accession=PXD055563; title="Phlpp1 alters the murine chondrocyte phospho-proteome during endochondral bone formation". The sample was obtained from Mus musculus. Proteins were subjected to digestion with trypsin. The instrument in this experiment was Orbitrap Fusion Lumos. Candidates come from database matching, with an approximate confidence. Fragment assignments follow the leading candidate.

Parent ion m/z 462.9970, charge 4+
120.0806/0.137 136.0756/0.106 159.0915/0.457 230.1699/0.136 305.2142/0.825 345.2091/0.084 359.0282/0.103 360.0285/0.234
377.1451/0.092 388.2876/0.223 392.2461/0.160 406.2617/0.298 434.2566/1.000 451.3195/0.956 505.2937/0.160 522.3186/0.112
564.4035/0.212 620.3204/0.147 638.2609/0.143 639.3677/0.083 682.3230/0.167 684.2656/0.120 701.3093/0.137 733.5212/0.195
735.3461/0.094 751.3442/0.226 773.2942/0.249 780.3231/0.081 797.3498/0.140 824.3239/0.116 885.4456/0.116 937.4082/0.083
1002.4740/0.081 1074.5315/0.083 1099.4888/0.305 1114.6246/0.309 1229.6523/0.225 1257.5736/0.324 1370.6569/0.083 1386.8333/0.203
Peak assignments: {"451.3195": "y1 +K[+304.2071]", "564.4035": "y2 +L", "1229.6523": "y7", "434.2566": "b1 +[+304.2071]-E", "505.2937": "b2 +A", "620.3204": "b3 +D", "773.2942": "b4 +D[+37.9469]", "1099.4888": "b7 +IVN", "406.2617": "a1", "159.0915": "immonium W", "305.2142": "cleaved tag"}
Putative peptide: [+304.2071]-EADDIVNWLK[+304.2071] + a calcium ion in place of two protons (+37.947 Da) (site open) - 90%
Observed mass: 1847.959 Da